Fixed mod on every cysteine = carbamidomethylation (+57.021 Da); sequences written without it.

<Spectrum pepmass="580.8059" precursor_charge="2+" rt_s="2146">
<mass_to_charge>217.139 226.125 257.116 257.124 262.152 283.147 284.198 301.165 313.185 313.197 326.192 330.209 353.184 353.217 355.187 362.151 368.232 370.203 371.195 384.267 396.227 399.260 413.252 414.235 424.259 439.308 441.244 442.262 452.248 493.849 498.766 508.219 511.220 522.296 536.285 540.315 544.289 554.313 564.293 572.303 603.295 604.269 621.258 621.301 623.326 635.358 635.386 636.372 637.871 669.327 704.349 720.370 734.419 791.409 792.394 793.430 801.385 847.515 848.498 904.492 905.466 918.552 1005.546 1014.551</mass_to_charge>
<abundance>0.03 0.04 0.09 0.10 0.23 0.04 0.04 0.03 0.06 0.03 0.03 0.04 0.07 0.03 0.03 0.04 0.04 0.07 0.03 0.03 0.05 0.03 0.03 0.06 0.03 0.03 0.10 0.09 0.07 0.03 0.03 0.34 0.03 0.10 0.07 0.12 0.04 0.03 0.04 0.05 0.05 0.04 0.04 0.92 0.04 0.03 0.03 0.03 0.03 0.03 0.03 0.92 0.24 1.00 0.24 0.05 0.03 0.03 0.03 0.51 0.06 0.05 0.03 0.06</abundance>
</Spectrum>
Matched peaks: 262.15: y2; 508.22: y4; 621.30: y5; 720.37: y6; 791.41: y7; 904.49: y8; 257.12: b3; 370.20: b4; 441.24: b5; 540.32: b6; 603.30: y5-H2O; 604.27: y5-NH3; 1014.55: y9-H2O; 353.18: b4-NH3; 635.39: b7-H2O; 636.37: b7-NH3; 413.25: a5; 284.20: LAV internal; 313.19: AQL internal
Candidate: GAQLAVLMDSR (confidence 0.99)
Mods: none; Molecular formula: C48H85N15O16S; Theoretical neutral mass: 1159.6019 Da; Precursor error: -4.0 ppm; Species: Caulobacter vibrioides; Precursor neutral mass: 1159.597 Da; Order not shown by the fragments: G1-Q3, M8-D9, S10-R11

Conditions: The specimen is from Caulobacter vibrioides NA1000. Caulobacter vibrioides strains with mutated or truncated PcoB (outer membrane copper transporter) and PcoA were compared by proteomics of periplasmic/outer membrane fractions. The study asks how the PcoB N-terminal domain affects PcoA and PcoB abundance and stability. Sample details: strain: NA1000; medium: PYE. Digestion protease: trypsin. The experiment used timsTOF Pro as its mass spectrometer.